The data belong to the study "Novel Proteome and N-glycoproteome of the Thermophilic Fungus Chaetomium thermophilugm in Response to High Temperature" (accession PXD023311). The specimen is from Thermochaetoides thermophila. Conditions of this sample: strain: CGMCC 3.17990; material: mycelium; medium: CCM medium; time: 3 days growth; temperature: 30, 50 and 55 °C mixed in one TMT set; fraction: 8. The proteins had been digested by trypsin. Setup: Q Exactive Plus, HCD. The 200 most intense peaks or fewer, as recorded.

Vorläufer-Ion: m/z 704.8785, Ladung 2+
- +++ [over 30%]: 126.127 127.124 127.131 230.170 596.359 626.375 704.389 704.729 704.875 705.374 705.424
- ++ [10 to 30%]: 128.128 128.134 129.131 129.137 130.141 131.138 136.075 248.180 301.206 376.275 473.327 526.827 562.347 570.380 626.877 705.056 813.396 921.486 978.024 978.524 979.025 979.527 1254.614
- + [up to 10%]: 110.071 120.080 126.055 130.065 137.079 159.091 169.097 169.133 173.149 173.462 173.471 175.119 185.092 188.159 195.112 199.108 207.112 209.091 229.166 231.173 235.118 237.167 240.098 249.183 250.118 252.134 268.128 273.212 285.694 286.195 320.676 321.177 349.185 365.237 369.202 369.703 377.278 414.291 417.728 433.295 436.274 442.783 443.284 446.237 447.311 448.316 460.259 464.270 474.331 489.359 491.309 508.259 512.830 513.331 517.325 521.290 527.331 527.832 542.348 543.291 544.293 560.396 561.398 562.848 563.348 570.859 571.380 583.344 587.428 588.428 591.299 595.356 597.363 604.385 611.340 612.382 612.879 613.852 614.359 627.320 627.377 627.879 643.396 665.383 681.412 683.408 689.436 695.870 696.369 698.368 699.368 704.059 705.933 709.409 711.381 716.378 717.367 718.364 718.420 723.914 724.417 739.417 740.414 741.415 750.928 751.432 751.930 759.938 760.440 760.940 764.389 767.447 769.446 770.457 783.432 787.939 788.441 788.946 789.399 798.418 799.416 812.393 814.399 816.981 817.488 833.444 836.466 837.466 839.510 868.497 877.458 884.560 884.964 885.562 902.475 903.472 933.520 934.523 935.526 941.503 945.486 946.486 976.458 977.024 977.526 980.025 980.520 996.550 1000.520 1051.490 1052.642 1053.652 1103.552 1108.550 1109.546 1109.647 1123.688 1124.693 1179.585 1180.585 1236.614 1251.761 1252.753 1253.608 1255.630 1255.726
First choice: [+229.1629]-AYFSN[+0.9840]YGK[+229.1629]
Probability correct: 99%
Other possibilities: none found
PTMs: a TMT 6/10/11-plex tag on the N-terminus, deamidation on N5 and a TMT 6/10/11-plex tag on K8; Formula: C61[13C]8H99N11[15N]2O18; Matched intensity: 43%; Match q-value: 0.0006
Assignments:
m/z 120.080: F immonium
m/z 126.127: tag reporter
m/z 127.124: tag reporter
m/z 127.131: tag reporter
m/z 128.128: tag reporter
m/z 128.134: tag reporter
m/z 129.131: tag reporter
m/z 129.137: tag reporter
m/z 130.141: tag reporter
m/z 131.138: tag reporter
m/z 136.075: Y immonium
m/z 137.079: Y immonium 13C
m/z 230.170: cleaved tag
m/z 231.173: cleaved tag 13C
m/z 273.212: a1
m/z 301.206: b1
m/z 376.275: y1
m/z 377.278: y1 13C
m/z 433.295: y2
m/z 436.274: a2
m/z 464.270: b2
m/z 583.344: a3
m/z 596.359: y3
m/z 597.363: y3 13C
m/z 611.340: b3
m/z 695.870: p-H2O(2+)
m/z 696.369: p-H2O(2+) 13C
m/z 698.368: b4
m/z 699.368: b4 13C
m/z 704.875: p(2+)
m/z 705.374: p(2+) 13C
m/z 711.381: y4
m/z 798.418: y5
m/z 799.416: y5 13C
m/z 813.396: b5
m/z 814.399: b5 13C
m/z 945.486: y6
m/z 946.486: y6 13C
m/z 976.458: b6
m/z 1108.550: y7
m/z 1109.546: y7 13C